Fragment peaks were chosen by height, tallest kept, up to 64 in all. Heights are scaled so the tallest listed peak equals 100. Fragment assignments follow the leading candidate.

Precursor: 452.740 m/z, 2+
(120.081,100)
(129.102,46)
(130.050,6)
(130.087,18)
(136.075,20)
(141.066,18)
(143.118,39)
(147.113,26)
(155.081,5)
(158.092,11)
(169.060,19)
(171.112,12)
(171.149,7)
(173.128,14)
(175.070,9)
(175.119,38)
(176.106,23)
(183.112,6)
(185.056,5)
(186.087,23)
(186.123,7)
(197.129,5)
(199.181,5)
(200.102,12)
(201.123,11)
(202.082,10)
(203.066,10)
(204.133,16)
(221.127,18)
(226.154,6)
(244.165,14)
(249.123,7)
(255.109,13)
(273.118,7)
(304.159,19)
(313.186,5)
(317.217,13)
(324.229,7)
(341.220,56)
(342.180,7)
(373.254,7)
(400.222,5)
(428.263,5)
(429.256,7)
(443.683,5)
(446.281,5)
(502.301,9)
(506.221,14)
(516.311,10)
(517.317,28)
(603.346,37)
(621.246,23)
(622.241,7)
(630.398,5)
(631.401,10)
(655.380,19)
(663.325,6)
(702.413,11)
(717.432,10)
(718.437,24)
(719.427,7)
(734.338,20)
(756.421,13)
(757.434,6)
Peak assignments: 158.092 y1-NH3; 175.070 a2; 175.119 y1; 185.056 b2-H2O; 203.066 b2; 373.254 y3; 502.301 y4; 603.346 y5; 702.413 y6
Rank 1: DSVTEVVR (90%)
Modified residues: none | Molecular formula: C37H65N11O15 | Calculated mass: 903.4662 Da | Matched intensity: 14% | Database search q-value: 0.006 | Order not fixed by the main ion series: D1-S2

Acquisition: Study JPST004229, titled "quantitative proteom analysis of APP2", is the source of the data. Species sampled: Arabidopsis thaliana. Proteolytic enzyme: trypsin. Measured on Orbitrap Exploris 480 (HCD).